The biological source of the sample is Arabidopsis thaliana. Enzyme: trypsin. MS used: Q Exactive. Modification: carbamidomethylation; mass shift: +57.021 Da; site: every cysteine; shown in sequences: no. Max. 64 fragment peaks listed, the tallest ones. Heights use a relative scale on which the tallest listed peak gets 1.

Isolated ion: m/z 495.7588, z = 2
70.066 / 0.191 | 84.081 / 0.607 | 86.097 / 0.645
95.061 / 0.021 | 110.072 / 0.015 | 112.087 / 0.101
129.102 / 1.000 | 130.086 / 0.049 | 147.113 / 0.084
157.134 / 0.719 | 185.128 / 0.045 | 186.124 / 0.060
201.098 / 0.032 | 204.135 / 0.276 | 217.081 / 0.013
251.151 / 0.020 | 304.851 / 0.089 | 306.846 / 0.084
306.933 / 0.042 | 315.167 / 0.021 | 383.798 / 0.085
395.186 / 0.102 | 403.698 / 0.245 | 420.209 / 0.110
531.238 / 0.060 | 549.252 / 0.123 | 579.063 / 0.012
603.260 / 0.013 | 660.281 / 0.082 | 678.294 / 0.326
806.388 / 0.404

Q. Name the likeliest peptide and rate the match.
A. AIKEESEGK - firm

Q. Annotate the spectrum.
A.
| m/z | ion |
|---|---|
| 84.081 | immonium K-NH3 |
| 86.097 | immonium L/I |
| 129.102 | y1-H2O |
| 130.086 | y1-NH3 |
| 147.113 | y1 |
| 157.134 | a2 |
| 185.128 | b2 |
| 186.124 | y2-H2O |
| 204.135 | y2 |
| 217.081 | ES internal |
| 315.167 | y3-H2O |
| 395.186 | y7-NH3++ |
| 403.698 | y7++ |
| 420.209 | y4 |
| 531.238 | y5-H2O |
| 549.252 | y5 |
| 660.281 | y6-H2O |
| 678.294 | y6 |
| 806.388 | y7 |

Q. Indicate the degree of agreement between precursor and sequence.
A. The theoretical m/z is 495.7587, which gives an error of +0.1 ppm.